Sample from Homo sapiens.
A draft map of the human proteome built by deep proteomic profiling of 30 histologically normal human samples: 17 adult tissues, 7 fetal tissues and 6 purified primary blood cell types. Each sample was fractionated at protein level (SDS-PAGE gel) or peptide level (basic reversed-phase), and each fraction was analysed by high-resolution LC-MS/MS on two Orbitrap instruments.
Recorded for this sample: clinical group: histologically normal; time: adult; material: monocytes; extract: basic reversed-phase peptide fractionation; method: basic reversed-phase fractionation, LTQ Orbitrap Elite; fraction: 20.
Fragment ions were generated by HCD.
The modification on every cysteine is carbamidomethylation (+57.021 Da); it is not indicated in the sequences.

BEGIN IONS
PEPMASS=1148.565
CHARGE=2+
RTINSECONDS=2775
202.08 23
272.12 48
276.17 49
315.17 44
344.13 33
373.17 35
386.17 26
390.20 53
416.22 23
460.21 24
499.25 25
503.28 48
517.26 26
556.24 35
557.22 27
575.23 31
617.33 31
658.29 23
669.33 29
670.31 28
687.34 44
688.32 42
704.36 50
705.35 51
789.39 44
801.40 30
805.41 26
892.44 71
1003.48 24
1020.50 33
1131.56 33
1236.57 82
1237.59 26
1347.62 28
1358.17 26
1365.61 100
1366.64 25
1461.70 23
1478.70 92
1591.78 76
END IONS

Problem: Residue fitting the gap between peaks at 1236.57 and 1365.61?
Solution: A difference of 129.04 is observed; it matches glutamate (E), residue mass 129.04.

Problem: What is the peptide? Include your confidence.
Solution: {"STTTSNLLLESEQSTSNLNEK": "99%"}

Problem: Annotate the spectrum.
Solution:
y12 1365.61
y13 1478.70
y11 1236.57
y14 1591.78
y8 892.44
y3 390.20
b7 705.35
y6 704.36
b3-H2O 272.12
y4 503.28
b7-H2O 687.34
int(SNL) 315.17
b7-NH3 688.32
b4-H2O 373.17
y9 1020.50
b6-NH3 575.23
y5 617.33
b8-NH3 801.40
y7 805.41
b5-H2O 460.21
int(TSNL) 416.22
int(SN) 202.08

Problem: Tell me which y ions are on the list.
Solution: y3, y4, y5, y6, y7, y8, y9, y11, y12, y13 and y14.

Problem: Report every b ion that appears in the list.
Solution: b7.

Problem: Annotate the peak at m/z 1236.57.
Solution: The peak at m/z 1236.57 is assigned to y11, which represents the last 11 residues (SEQSTSNLNEK), charge 1+.